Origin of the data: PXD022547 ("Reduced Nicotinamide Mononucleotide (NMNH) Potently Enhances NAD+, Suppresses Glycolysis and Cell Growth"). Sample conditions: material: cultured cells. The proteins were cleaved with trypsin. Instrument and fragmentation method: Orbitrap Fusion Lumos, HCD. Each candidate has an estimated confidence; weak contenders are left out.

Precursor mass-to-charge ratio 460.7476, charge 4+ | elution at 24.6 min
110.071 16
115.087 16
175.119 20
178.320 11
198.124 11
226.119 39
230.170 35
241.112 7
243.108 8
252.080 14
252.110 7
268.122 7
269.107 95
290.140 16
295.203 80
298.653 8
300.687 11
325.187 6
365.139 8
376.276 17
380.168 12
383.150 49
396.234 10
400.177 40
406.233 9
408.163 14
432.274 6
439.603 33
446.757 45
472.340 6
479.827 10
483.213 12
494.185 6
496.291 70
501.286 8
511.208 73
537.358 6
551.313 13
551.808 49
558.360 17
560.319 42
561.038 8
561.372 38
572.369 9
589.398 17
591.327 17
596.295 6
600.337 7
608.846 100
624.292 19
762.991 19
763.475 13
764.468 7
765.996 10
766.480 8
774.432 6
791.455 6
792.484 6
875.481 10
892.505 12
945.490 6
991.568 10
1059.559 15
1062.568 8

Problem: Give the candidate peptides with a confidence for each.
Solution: MHNQIPQVTSDGK(tmt)R, 99%

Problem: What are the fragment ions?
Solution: immonium H (110.071), y1 (175.119), internal-PQ-CO (198.124), internal-PQ (226.119), intact tag (230.170), a2 (241.112), internal-NQ (243.108), internal-HN (252.110), b2 (269.107), y3^2 (295.203), internal-PQV (325.187), b3-H2O (365.139), internal-HNQ (380.168), b3 (383.150), y5^2 (396.234), y9^3 (406.233), y6^2 (446.757), a4 (483.213), b4-NH3 (494.185), y7^2 (496.291), b4 (511.208), y8-H2O^2 (551.313), y8-NH3^2 (551.808), y8^2 (560.319), y3-NH3 (572.369), y3 (589.398), a5 (596.295), y9-NH3^2 (600.337), y9^2 (608.846), b5 (624.292), y5-NH3 (774.432), y5 (791.455), y6-NH3 (875.481), y6 (892.505), y7 (991.568)

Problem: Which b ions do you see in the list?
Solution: b2, b3, b4 and b5.

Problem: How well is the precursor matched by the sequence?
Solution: Theoretical m/z 460.7479; mass error -0.6 ppm.

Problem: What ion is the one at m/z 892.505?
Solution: m/z: 892.505 | Ion: y6 | Description: the last 6 residues (TSDGKR), charge 1+